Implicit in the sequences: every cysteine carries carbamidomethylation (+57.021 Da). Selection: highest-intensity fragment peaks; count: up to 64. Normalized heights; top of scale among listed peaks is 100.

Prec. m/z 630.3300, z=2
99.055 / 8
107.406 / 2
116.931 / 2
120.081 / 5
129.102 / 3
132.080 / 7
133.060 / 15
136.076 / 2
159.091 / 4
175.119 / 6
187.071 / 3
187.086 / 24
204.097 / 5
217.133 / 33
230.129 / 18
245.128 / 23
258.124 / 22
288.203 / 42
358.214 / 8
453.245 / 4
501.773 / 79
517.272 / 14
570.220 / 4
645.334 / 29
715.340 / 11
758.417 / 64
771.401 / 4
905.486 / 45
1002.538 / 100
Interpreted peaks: 120.081: immonium F | 159.091: immonium W | 175.119: y1 | 217.133: internal-PF-CO | 230.129: a2 | 245.128: internal-PF | 258.124: b2 | 288.203: y2 | 358.214: internal-PFL | 453.245: y7^2 | 501.773: y8^2 | 517.272: y4 | 645.334: y5 | 715.340: internal-PFLQND | 758.417: y6 | 905.486: y7 | 1002.538: y8
Top hit: AWPFLQNDLR
Confidence: 0.99
Close rivals: none
Molecular formula: C59H86N16O15
Monoisotopic mass: 1258.6459 Da
Precursor mass error: -0.3 ppm
Share of listed intensity explained: 87%
Cleavages seen: 7 of 9
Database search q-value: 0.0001
From protein: 16 kDa subunit of oxygen evolving system of photosystem II (psbQ, Q7Y1T5)
Location: 155-164
Taxon: Pisum sativum
Neutral mass: 1258.645 Da

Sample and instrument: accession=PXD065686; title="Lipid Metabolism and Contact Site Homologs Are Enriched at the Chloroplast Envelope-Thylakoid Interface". Sample origin: Lathyrus oleraceus. Digestion of the proteins employed trypsin. Run on Orbitrap Eclipse.